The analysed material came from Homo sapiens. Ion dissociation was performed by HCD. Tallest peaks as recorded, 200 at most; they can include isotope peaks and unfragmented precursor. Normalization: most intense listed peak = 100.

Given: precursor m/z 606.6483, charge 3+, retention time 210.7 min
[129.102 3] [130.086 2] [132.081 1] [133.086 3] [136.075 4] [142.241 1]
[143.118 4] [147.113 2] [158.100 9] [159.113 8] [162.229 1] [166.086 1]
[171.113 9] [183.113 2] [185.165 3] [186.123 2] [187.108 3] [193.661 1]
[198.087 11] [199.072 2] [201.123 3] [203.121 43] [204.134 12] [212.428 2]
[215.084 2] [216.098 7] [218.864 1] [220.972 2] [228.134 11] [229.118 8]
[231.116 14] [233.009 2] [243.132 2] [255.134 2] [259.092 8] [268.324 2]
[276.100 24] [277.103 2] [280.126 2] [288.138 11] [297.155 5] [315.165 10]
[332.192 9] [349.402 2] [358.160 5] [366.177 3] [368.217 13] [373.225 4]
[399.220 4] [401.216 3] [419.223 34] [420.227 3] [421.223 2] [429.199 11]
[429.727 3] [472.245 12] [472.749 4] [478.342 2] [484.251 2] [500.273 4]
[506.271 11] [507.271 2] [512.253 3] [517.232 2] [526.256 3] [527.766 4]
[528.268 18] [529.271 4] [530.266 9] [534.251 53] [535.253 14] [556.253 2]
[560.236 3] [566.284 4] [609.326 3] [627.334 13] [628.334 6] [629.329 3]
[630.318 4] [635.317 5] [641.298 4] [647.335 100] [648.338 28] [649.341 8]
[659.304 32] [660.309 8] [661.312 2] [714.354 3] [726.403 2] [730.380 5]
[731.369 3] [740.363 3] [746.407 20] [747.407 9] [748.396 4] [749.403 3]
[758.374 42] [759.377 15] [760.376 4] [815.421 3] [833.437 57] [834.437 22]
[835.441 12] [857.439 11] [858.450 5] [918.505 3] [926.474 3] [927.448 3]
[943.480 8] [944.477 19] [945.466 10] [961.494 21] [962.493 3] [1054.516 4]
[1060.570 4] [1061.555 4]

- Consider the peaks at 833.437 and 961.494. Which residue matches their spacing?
  The distance between the peaks is 128.057, which fits the residue mass of glutamine (Q), 128.059.

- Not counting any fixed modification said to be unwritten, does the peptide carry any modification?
  No.

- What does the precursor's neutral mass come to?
  That works out to 1816.923 Da: (m/z − 1.00728) × 3.

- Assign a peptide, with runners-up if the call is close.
  1. MVGLEEVVQSVIDSQGK (0.99)

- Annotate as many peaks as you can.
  {"129.102": "y1-H2O", "130.086": "y1-NH3", "143.118": "int. GL-CO", "147.113": "y1", "171.113": "int. GL", "186.123": "y2-H2O", "187.108": "y2-NH3", "198.087": "int. QS-H2O", "201.123": "int. EV-CO", "203.121": "a2", "204.134": "y2", "216.098": "int. QS", "228.134": "int. VQ", "229.118": "int. EV", "231.116": "b2", "243.132": "int. LE", "259.092": "int. EE", "288.138": "b3", "315.165": "y3-NH3", "332.192": "y3", "358.160": "int. EEV", "373.225": "a4", "399.220": "int. VGLE", "401.216": "b4", "419.223": "y4", "420.227": "y4 isotope", "429.199": "int. GLEE", "472.245": "y9-H2O++", "472.749": "y9-H2O++ isotope", "512.253": "b5-H2O", "517.232": "y5-NH3", "530.266": "b5", "534.251": "y5", "535.253": "y5 isotope", "629.329": "y6-H2O", "641.298": "b6-H2O", "647.335": "y6", "648.338": "y6 isotope", "649.341": "y6 2nd isotope", "659.304": "b6", "660.309": "b6 isotope", "661.312": "b6 2nd isotope", "730.380": "a7", "740.363": "b7-H2O", "746.407": "y7", "747.407": "y7 isotope", "758.374": "b7", "759.377": "b7 isotope", "760.376": "b7 2nd isotope", "815.421": "y8-H2O", "833.437": "y8", "834.437": "y8 isotope", "835.441": "y8 2nd isotope", "857.439": "b8", "858.450": "b8 isotope", "943.480": "y9-H2O", "944.477": "y9-NH3", "961.494": "y9", "962.493": "y9 isotope", "1054.516": "b10-H2O", "1060.570": "y10"}

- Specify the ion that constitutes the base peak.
  You are looking at y6 at m/z 647.335, which corresponds to the last 6 residues (IDSQGK), charge 1+.

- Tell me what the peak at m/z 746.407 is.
  The peak at m/z 746.407 belongs to y7, i.e. the last 7 residues (VIDSQGK), charge 1+.

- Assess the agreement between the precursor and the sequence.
  The error is -0.5 ppm relative to the theoretical m/z of 606.6486.

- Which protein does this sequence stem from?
  Transcriptional repressor p66-beta (GATAD2B, Q8WXI9), residues 391 to 407.